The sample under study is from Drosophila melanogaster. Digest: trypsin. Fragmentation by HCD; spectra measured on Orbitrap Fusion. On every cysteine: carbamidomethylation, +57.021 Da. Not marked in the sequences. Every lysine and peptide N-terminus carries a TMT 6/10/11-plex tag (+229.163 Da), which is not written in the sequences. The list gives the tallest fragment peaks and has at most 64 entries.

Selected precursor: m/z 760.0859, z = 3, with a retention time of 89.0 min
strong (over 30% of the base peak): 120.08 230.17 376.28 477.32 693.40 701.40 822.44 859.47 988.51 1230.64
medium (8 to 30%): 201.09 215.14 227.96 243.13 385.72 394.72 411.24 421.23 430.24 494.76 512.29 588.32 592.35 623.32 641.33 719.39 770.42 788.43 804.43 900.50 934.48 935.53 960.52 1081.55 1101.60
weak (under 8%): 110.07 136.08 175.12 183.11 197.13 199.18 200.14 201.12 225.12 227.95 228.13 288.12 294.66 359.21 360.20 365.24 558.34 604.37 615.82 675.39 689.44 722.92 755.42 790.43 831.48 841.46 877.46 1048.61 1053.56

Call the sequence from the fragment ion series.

Precursor (3+) at m/z 760.0859: neutral mass 2277.236 Da.

y ions read from the C-terminal end; the starting point is water plus a proton (19.018):
y1 376.28: +357.26 = K(+229.16)
y2 477.32: +101.04 = T
y3 592.35: +115.03 = D
y4 693.40: +101.05 = T
y5 822.44: +129.04 = E
y6 935.53: +113.09 = L/I
y7 1048.61: +113.08 = L/I
Step from the last y ion to MH+: 1229.63 = residues not identified by this step

Starting from a proton (1.007), the b series reads from the N-terminus:
b1 359.21: +358.20 = E with the terminal +229.16
b3 588.32: +229.11 = maybe Q + T; order not shown
b4 701.40: +113.08 = L/I
b5 788.43: +87.03 = S
b6 859.47: +71.04 = A
b7 988.51: +129.04 = E
b8 1101.60: +113.09 = L/I
b9 1230.64: +129.04 = E

That gives E(229.11 Da)LSAELELLETDTK; these steps do not settle the rest. Mass does not tell L from I, so L stands for either.

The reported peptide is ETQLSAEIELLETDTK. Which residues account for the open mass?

TQ weighs 229.106, for the gap of 229.11.
The whole peptide comes to 2277.236 Da, against 2277.236 measured.

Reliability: 0.99
Assigned peaks: 376.28 is y1 | 477.32 is y2 | 592.35 is y3 | 693.40 is y4 | 822.44 is y5 | 935.53 is y6 | 1048.61 is y7 | 960.52 is y15²⁺ | 359.21 is b1 | 588.32 is b3 | 701.40 is b4 | 788.43 is b5 | 859.47 is b6 | 988.51 is b7 | 1101.60 is b8 | 1230.64 is b9 | 675.39 is y4-H2O | 804.43 is y5-H2O | 770.42 is b5-H2O | 841.46 is b6-H2O | 831.48 is a6 | 183.11 is int(LS-H2O) | 201.09 is int(AE) | 201.12 is int(LS) | 215.14 is int(EI-CO) | 225.12 is int(EI-H2O) | 243.13 is int(EI) | 288.12 is int(SAE) | 230.17 is whole tag